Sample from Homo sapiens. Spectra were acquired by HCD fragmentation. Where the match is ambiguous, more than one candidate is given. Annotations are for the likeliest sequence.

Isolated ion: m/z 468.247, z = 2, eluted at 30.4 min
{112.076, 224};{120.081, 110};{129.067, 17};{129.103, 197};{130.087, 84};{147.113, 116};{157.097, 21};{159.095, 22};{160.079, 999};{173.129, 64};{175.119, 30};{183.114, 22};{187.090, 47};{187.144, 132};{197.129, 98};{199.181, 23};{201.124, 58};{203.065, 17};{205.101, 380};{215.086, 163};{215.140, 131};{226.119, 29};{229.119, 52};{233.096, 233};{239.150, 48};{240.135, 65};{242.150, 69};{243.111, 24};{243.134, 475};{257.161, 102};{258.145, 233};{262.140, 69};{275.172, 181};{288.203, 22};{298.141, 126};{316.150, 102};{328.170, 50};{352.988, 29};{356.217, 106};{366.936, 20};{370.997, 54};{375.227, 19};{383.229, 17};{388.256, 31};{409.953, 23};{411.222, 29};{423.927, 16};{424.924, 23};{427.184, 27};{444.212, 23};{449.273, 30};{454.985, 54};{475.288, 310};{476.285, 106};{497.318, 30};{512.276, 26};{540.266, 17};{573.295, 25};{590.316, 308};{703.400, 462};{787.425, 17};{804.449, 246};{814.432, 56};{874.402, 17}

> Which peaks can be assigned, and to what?
y6 703.40, a2 205.10, y4 475.29, y5 590.32, y7 804.45, y2-NH3 258.15, b2 233.10, y1-H2O 129.10, y2 275.17, b2-H2O 215.09, internal-TL-CO 187.14, internal-TL 215.14, internal-LDS-H2O 298.14, y1 147.11, internal-LDS 316.15, y2-H2O 257.16, internal-TL-H2O 197.13, y1-NH3 130.09, internal-LQ 242.15, internal-SL-CO 173.13, internal-SL 201.12, internal-LD 229.12, b3-H2O 328.17, y3 388.26, internal-DSLQ 444.21, internal-SL-H2O 183.11, internal-DS 203.07, y7-NH3 787.43

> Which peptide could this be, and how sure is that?
MTLDSLQK [99%]

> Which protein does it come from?
Cytochrome P450 4F2 (CYP4F2, P78329), residues 198 to 205; the same sequence is also encoded elsewhere (other genes: 5).

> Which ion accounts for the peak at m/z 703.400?
That's y6 at m/z 703.400, in other words the last 6 residues (LDSLQK), charge 1+.

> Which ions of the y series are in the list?
y1, y2, y3, y4, y5, y6 and y7.

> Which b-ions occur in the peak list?
b2.